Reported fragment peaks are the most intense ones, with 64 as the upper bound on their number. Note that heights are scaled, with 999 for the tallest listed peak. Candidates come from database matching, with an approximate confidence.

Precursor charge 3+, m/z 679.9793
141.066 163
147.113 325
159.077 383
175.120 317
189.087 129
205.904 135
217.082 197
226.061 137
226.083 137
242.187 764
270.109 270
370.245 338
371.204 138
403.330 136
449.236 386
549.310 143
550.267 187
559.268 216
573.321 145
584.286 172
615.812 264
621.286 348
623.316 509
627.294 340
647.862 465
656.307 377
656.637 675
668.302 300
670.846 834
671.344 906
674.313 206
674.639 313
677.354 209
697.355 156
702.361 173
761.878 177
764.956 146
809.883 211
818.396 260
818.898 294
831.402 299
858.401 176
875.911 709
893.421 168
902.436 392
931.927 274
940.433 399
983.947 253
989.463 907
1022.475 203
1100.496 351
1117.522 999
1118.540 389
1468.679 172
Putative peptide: ASENNEN(+0.98)KKETDEVSNTK 55%; else ASEN(+0.98)NENKKETDEVSNTK 30%; else ASENN(+0.98)ENKKETDEVSNTK 10%
The doubt is over which residue is modified.
Source protein: Protein PRRC2C (PRRC2C, Q9Y520); Location: 357-374; Measured neutral mass: 2036.916 Da
Ion assignments (first sequence):
141.066 163 b2-H2O
147.113 325 y1
159.077 383 b2
175.120 317 ?
189.087 129 ?
205.904 135 ?
217.082 197 ?
226.061 137 ?
226.083 137 ?
242.187 764 ?
270.109 270 b3-H2O
370.245 338 ?
371.204 138 ?
403.330 136 ?
449.236 386 y4
549.310 143 ?
550.267 187 ?
559.268 216 ?
573.321 145 ?
584.286 172 ?
615.812 264 ?
621.286 348 ?
623.316 509 ?
627.294 340 y16^3
647.862 465 ?
656.307 377 y17^3
656.637 675 y17^3 isotope
668.302 300 ?
670.846 834 ?
671.344 906 ?
674.313 206 parent-NH3^3
674.639 313 ?
677.354 209 y6
697.355 156 y12^2
702.361 173 ?
761.878 177 y13^2
764.956 146 ?
809.883 211 y14-H2O^2
818.396 260 ?
818.898 294 y14^2
831.402 299 ?
858.401 176 ?
875.911 709 y15^2
893.421 168 y8
902.436 392 ?
931.927 274 y16-NH3^2
940.433 399 y16^2
983.947 253 y17^2
989.463 907 ?
1022.475 203 y9
1100.496 351 ?
1117.522 999 ?
1118.540 389 ?
1468.679 172 ?

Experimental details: Organisms in this study: Homo sapiens and Mus musculus. Proteolysis: trypsin. Acquisition instrument: Q Exactive.